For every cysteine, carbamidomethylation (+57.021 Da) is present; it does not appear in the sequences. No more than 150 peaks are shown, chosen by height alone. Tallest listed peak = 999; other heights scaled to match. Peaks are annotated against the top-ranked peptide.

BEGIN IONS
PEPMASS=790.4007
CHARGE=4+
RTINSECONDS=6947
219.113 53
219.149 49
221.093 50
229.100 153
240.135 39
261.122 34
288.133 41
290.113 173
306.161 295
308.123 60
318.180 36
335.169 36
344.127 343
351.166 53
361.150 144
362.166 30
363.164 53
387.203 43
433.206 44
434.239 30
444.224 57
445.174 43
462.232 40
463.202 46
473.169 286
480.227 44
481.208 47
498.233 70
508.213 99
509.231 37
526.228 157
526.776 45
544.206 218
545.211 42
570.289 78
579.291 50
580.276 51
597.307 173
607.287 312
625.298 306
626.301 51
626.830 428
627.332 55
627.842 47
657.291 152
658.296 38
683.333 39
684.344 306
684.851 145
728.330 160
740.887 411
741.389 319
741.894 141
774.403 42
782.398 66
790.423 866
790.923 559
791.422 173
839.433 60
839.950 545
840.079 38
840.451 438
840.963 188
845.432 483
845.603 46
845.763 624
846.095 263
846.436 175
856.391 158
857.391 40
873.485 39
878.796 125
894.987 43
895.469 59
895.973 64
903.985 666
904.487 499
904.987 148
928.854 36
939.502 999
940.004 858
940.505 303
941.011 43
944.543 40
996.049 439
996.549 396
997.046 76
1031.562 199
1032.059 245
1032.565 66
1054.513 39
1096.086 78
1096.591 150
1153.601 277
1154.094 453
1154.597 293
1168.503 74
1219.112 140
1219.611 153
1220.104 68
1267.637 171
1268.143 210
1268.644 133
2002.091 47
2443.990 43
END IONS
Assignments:
  306.161 y2
  782.398 y6
  526.776 y8 2+
  570.289 y9 2+
  626.830 y10 2+
  684.344 y11 2+
  740.887 y12 2+
  839.950 y14 2+
  903.985 y15 2+
  939.502 y16 2+
  996.049 y17 2+
  1031.562 y18 2+
  1096.086 y19 2+
  1153.601 y20 2+
  1219.112 y21 2+
  1267.637 y22 2+
  845.432 y22 3+
  221.093 b2
  308.123 b3
  526.228 b5
  625.298 b6
  1168.503 b11
  894.987 y15-H2O 2+
  895.469 y15-NH3 2+
  290.113 b3-H2O
  361.150 b4-H2O
  508.213 b5-H2O
  607.287 b6-H2O
  498.233 a5
  219.113 AF internal
  229.100 PM internal
  318.180 AFV internal
  344.127 PMD internal
  363.164 GSAF internal
  473.169 PMDE internal
  544.206 PMDEA internal
  657.291 PMDEAL internal
  545.211 PMDEA internal M+1
  626.301 b6 M+1
  627.332 y10 2+ M+1
  658.296 PMDEAL internal M+1
  684.851 y11 2+ M+1
  741.389 y12 2+ M+1
  741.894 y12 2+ M+2
  840.451 y14 2+ M+1
  845.763 y22 3+ M+1
  846.095 y22 3+ M+2
  846.436 y22 3+ M+3
  895.973 y15-NH3 2+ M+1
  904.487 y15 2+ M+1
  904.987 y15 2+ M+2
  940.004 y16 2+ M+1
  940.505 y16 2+ M+2
  941.011 y16 2+ M+3
  996.549 y17 2+ M+1
  997.046 y17 2+ M+2
  1032.059 y18 2+ M+1
  1032.565 y18 2+ M+2
  1096.591 y19 2+ M+1
  1154.094 y20 2+ M+1
  1154.597 y20 2+ M+2
  1219.611 y21 2+ M+1
  1220.104 y21 2+ M+2
  1268.143 y22 2+ M+1
  1268.644 y22 2+ M+2
Peptide: YGSAFVPMDEALAQVVIDLSNRPHLEMR (almost certain, 99%)
From protein: Imidazoleglycerol-phosphate dehydratase (hisB, O34683)

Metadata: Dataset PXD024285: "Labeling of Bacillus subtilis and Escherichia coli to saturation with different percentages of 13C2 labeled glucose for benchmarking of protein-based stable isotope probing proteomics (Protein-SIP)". The study covers Escherichia coli and Bacillus subtilis subsp. subtilis 6051-HGW. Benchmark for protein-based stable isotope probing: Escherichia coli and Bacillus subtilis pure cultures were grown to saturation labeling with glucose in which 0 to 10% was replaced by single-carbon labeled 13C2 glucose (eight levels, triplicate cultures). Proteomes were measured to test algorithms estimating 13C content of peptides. Proteins were subjected to digestion with trypsin. Fragmentation by HCD; spectra measured on Q Exactive Plus.